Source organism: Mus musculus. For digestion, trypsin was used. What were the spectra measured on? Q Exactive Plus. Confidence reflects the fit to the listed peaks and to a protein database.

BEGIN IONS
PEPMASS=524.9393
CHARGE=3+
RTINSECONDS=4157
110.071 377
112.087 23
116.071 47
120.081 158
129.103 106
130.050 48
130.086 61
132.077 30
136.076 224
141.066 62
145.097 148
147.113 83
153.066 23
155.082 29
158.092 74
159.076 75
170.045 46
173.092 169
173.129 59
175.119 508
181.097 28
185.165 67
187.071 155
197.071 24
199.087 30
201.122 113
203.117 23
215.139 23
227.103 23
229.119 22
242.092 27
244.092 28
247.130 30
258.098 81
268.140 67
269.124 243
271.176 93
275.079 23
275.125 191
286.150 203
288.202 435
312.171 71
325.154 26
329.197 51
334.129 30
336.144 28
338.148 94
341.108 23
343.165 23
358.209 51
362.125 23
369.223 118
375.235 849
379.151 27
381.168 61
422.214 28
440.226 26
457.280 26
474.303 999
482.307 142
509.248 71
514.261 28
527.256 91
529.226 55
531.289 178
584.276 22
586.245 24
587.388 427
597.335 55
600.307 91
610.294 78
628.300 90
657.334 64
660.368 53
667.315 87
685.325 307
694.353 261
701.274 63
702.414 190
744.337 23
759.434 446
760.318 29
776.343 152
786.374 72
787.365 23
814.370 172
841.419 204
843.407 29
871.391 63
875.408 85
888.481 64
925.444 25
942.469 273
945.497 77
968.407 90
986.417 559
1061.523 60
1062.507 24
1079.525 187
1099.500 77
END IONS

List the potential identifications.
ERPGSTGEGDLVSLR - confident, 99%

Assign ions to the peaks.
474.303 [y4]; 375.235 [y3]; 986.417 [b10]; 175.119 [y1]; 759.434 [y7]; 288.202 [y2]; 587.388 [y5]; 685.325 [b7]; 269.124 [b2-NH3]; 286.150 [b2]; 702.414 [y6]; 814.370 [b8]; 187.071 [int(GE)]; 201.122 [int(SL)]; 271.176 [y2-NH3]; 600.307 [a6]; 527.256 [b5]; 628.300 [b6]; 968.407 [b10-H2O]; 667.315 [b7-H2O]; 610.294 [b6-H2O]; 1099.500 [b11]; 945.497 [y9]; 159.076 [int(TG)]; 158.092 [y1-NH3]; 786.374 [a8]; 509.248 [b5-H2O]; 268.140 [b2-H2O]; 657.334 [a7]; 888.481 [y8]; 871.391 [b9]; 141.066 [int(TG-H2O)]; 173.129 [int(SL-CO)]; 529.226 [int(PGSTGE)]; 358.209 [y3-NH3]; 155.082 [int(PG)]; 422.214 [b4-H2O]; 244.092 [int(GEG)]; 440.226 [b4]; 457.280 [y4-NH3]; 112.087 [immonium R-NH3]; 343.165 [b7++]; 229.119 [int(DL)]

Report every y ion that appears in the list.
y1, y2, y3, y4, y5, y6, y7, y8 and y9.

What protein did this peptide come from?
G protein-regulated inducer of neurite outgrowth 1 (Gprin1, Q3UNH4), residues 215 to 229.

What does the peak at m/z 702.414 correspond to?
The ion observed at m/z 702.414 is y6. It represents the last 6 residues (DLVSLR), charge 1+.